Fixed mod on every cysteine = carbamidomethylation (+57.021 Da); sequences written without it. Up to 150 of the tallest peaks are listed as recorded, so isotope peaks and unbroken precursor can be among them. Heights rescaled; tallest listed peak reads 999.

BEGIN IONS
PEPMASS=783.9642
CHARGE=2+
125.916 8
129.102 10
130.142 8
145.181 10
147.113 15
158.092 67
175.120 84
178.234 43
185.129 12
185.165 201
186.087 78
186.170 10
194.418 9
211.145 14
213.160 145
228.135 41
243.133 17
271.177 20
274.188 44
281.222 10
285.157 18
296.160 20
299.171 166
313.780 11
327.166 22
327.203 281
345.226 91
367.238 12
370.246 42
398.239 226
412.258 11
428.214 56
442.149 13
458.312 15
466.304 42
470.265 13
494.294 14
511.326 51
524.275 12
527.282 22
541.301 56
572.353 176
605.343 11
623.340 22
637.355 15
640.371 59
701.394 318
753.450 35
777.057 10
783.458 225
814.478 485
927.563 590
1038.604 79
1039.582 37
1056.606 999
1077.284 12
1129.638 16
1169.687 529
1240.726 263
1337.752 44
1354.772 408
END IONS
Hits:
1) VINALELLENLAVR	firm
Modifications: none; Molecular formula: C70H123N19O21; Monoisotopic mass: 1565.9141 Da; Backbone bonds with an ion: 12 of 13
Peak identities: y1 175.120, y2 274.188, y3 345.226, y4 458.312, y5 572.353, y6 701.394, y7 814.478, y8 927.563, y9 1056.606, y10 1169.687, y11 1240.726, y12 1354.772, b2 213.160, b3 327.203, b4 398.239, b5 511.326, b6 640.371, b7 753.450, y1-NH3 158.092, y9-H2O 1038.604, y9-NH3 1039.582, y12-NH3 1337.752, b5-NH3 494.294, b6-NH3 623.340, a2 185.165, a4 370.246, int(AL) 185.129, int(NA) 186.087, int(IN) 228.135, int(LE) 243.133, int(INA) 299.171, int(INAL) 412.258, int(NALE) 428.214, int(LLEN) 470.265, a2 M+1 186.170

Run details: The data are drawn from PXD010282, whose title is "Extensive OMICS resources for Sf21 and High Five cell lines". Species in the dataset: Spodoptera frugiperda and Trichoplusia ni. The sample: strain: High Five; material: cells; extract: tryptic peptides, high pH reversed-phase prefractionated; method: MaxQuant Andromeda peak list, HCD FTMS. Proteins were digested with trypsin. These are deconvoluted peaks, so an ion of higher charge, the precursor included, can appear at its 1+ m/z.